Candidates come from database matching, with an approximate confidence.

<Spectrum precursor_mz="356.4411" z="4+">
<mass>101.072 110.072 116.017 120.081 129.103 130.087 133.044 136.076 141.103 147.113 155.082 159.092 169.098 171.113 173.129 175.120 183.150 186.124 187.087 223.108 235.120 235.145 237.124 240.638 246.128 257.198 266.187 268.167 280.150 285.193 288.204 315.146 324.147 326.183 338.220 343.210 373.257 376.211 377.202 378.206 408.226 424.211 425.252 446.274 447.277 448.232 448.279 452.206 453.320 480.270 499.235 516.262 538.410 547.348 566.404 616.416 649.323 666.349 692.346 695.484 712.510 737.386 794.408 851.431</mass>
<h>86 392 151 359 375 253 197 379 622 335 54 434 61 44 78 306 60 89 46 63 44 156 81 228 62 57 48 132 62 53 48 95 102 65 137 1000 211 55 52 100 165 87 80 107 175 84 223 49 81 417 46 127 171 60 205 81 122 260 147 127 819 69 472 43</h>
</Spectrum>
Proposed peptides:
* (cam)-KVAC(cam)IGAWHPAR - 55%
* K(cam)VAC(cam)IGAWHPAR - 35%
Too few site-determining ions to place the modification firmly.
Precursor neutral mass: 1421.735 Da
Matched peaks, taking the likeliest candidate:
m/z 175.120: y1
m/z 343.210: y3
m/z 480.270: y4
m/z 240.638: y4++
m/z 666.349: y5
m/z 737.386: y6
m/z 794.408: y7
m/z 186.124: b1
m/z 285.193: b2
m/z 516.262: b4
m/z 326.183: y3-NH3
m/z 649.323: y5-NH3
m/z 268.167: b2-NH3
m/z 338.220: b3-H2O
m/z 499.235: b4-NH3
m/z 257.198: a2
m/z 315.146: internal-GAW
m/z 452.206: internal-GAWH
m/z 110.072: imm. H
m/z 133.044: imm. C(cam)
m/z 159.092: imm. W

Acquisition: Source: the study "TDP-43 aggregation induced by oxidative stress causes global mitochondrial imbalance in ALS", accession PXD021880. This sample is of Mus musculus origin. The digesting enzyme was trypsin. MS instrument: Q Exactive HF. These are deconvoluted peaks, so an ion of higher charge, the precursor included, can appear at its 1+ m/z.